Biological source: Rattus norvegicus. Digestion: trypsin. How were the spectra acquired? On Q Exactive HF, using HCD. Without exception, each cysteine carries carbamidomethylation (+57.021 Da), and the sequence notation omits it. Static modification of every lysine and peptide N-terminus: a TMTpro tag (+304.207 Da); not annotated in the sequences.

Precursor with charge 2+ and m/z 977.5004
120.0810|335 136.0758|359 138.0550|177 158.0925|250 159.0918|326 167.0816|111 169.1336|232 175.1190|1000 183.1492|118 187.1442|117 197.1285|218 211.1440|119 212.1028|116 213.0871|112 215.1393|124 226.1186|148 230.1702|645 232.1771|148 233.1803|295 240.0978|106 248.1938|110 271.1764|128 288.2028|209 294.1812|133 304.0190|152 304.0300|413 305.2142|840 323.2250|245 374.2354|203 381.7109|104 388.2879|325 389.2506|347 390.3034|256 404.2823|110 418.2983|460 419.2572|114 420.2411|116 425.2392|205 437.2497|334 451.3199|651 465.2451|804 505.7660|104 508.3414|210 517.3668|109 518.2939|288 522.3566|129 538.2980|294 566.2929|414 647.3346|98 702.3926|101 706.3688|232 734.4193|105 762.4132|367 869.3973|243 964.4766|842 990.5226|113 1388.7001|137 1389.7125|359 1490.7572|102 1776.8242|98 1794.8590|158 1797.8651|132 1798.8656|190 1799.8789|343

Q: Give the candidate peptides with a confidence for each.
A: CTPVLDSVMEETLR (very high, 99%)

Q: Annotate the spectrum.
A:
- y1-NH3+, 158.0925
- y1+, 175.1190
- y2-NH3+, 271.1764
- y2+, 288.2028
- intact tag, 305.2142
- y3+, 389.2506
- internal PVLD, 425.2392
- a1+, 437.2497
- b1+, 465.2451
- y4+, 518.2939
- a2+, 538.2980
- b2+, 566.2929
- y5+, 647.3346
- a4+, 734.4193
- b4+, 762.4132
- y8+, 964.4766
- b6+, 990.5226
- y12+, 1388.7001

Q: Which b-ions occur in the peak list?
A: b1, b2, b4 and b6.

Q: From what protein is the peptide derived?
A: Cytochrome P450 family 8 subfamily B member 1 (Cyp8b1, G3V8J2), residues 334 to 347; number of other genes with the same peptide: 1.

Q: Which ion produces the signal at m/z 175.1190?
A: The ion at m/z 175.1190 is y1+, corresponding to the last residue (R), charge 1+.